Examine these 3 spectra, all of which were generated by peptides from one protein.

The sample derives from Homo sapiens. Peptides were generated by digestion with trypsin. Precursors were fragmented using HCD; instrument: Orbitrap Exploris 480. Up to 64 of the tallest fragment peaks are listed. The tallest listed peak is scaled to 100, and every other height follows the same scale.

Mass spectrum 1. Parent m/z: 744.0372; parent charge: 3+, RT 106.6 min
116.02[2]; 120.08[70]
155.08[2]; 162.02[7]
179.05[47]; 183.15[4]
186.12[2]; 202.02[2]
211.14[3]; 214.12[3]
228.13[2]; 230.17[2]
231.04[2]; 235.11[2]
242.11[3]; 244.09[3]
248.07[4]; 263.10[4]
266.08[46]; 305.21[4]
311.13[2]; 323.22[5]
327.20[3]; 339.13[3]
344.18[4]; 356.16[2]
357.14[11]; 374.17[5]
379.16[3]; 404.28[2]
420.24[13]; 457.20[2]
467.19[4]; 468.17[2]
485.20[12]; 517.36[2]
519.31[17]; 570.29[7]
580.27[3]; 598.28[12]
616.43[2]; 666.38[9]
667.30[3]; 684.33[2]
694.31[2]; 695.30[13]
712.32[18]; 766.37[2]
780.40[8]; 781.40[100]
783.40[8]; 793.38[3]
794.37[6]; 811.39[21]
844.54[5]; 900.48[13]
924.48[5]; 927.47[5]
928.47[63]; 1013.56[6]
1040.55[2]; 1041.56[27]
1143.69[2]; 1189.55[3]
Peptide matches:
1. (tmtpro)-DVFDFIPGSDQLNVISC(cam) (99%)
Fragment matches: 120.08 [F immonium], 155.08 [int PG], 179.05 [y1], 183.15 [int IP-CO], 186.12 [int NV-CO], 211.14 [int IP], 214.12 [int NV], 228.13 [int LN], 235.11 [int FD-CO], 242.11 [int PGS], 244.09 [int DQ], 248.07 [y2-H2O], 263.10 [int FD], 266.08 [y2], 305.21 [whole tag], 327.20 [int LNV], 357.14 [int PGSD], 379.16 [y3], 420.24 [b1], 485.20 [int PGSDQ], 519.31 [b2], 598.28 [int PGSDQL], 666.38 [b3], 781.40 [b4], 900.48 [a5], 928.47 [b5], 1013.56 [a6], 1041.56 [b6], 1189.55 [y11]

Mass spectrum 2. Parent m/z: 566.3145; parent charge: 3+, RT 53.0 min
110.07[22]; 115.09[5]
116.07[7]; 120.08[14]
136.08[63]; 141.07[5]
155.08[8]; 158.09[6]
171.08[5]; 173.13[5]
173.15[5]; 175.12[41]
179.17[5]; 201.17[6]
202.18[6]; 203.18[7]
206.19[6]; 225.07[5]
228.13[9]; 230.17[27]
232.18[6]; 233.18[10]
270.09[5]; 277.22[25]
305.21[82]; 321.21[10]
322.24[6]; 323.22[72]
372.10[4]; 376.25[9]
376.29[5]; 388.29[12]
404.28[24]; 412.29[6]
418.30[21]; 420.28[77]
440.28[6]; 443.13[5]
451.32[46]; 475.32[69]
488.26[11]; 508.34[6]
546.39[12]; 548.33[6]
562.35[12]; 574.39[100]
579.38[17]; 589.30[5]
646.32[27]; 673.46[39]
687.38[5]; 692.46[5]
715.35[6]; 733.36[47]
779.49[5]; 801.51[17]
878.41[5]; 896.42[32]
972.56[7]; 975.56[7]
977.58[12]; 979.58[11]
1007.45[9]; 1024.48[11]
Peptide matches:
1. (tmtpro)-VAVVQYSGTGQQR (99%)
Fragment matches: 136.08 [Y immonium], 158.09 [y1-NH3], 175.12 [y1], 228.13 [int VQ], 305.21 [whole tag], 376.29 [a1], 404.28 [b1], 475.32 [b2], 488.26 [y4], 546.39 [a3], 574.39 [b3], 589.30 [y5], 646.32 [y6], 673.46 [b4], 715.35 [y7-H2O], 733.36 [y7], 801.51 [b5], 878.41 [y8-H2O], 896.42 [y8], 1007.45 [y9-NH3], 1024.48 [y9]

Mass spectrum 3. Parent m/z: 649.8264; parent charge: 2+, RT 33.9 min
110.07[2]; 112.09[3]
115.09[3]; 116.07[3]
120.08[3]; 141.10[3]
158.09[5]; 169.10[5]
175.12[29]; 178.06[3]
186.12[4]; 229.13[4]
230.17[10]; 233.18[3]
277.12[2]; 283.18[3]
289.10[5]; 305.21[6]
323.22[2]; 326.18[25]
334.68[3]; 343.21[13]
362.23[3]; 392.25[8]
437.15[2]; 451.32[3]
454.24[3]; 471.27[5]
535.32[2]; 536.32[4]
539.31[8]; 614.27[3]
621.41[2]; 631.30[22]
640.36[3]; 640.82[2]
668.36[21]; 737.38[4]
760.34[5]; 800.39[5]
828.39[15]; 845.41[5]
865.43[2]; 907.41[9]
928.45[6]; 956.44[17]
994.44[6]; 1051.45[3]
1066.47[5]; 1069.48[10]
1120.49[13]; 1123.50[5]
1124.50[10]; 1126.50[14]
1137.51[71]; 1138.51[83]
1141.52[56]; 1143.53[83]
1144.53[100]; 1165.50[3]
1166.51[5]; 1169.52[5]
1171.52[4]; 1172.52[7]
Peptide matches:
1. (tmtpro)-SFEC(cam)QPAR (99%)
Fragment matches: 112.09 [R-NH3 immonium], 120.08 [F immonium], 158.09 [y1-NH3], 175.12 [y1], 229.13 [y2-NH3], 305.21 [whole tag], 326.18 [y3-NH3], 343.21 [y3], 392.25 [b1], 437.15 [int FEC(cam)], 454.24 [y4-NH3], 471.27 [y4], 539.31 [b2], 614.27 [y5-NH3], 631.30 [y5], 640.36 [a3], 640.82 [p-H2O^2], 668.36 [b3], 760.34 [y6], 800.39 [a4], 828.39 [b4], 907.41 [y7], 928.45 [a5], 956.44 [b5]

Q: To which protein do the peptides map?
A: Collagen alpha-1(VI) chain (COL6A1, P12109).

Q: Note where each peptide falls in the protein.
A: SFECQPAR (249-256), DVFDFIPGSDQLNVISC (758-774), VAVVQYSGTGQQR (873-885).

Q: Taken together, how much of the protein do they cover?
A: They cover 38 of 1028 residues (4%).